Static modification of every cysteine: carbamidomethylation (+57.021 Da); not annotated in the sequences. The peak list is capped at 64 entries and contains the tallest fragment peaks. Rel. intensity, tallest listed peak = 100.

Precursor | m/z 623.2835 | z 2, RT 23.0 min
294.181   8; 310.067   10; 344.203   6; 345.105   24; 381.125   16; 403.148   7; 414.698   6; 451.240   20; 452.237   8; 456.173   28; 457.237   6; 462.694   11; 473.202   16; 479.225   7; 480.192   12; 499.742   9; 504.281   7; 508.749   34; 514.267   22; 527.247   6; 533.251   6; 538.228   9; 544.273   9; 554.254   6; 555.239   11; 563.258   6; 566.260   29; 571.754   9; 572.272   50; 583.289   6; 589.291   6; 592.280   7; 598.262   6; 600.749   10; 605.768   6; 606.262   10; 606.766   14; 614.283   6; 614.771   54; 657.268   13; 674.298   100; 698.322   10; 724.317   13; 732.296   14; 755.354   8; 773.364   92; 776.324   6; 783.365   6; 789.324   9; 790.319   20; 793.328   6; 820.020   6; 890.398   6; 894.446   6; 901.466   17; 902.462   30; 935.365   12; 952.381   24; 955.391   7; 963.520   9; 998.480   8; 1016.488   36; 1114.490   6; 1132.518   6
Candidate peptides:
1. NDDKVCGYFK, secure, 99%
Calculated monoisotopic mass: 1244.5496 Da
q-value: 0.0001
Protein: Cytochrome c oxidase subunit 6B1 (EDS130_LOCUS11965, A0A814CKU6)
Observed mass: 1244.552 Da
Residues whose order the peaks leave open: F9-K10
Explained peaks: 294.181 = y(2), 457.237 = y(3), 514.267 = y(4), 674.298 = y(5), 773.364 = y(6), 901.466 = y(7), 451.240 = y(7)^2, 1016.488 = y(8), 508.749 = y(8)^2, 566.260 = y(9)^2, 345.105 = b(3), 473.202 = b(4), 572.272 = b(5), 732.296 = b(6), 789.324 = b(7), 952.381 = b(8), 657.268 = y(5)-NH3, 998.480 = y(8)-H2O, 499.742 = y(8)-H2O^2, 1114.490 = y(9)-NH3, 456.173 = b(4)-NH3, 554.254 = b(5)-H2O, 555.239 = b(5)-NH3, 935.365 = b(8)-NH3, 544.273 = a(5), 614.283 = parent-H2O^2, 614.771 = parent-NH3^2, 381.125 = internal-CGY, 480.192 = internal-VCGY

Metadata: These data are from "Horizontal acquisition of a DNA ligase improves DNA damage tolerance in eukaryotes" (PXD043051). Derived from Adineta vaga. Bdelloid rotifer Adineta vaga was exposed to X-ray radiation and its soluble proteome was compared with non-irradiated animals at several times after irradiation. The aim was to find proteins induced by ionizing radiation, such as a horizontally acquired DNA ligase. The sample: material: whole animal soluble protein extract. Proteins were subjected to digestion with trypsin. Data acquired on timsTOF Pro.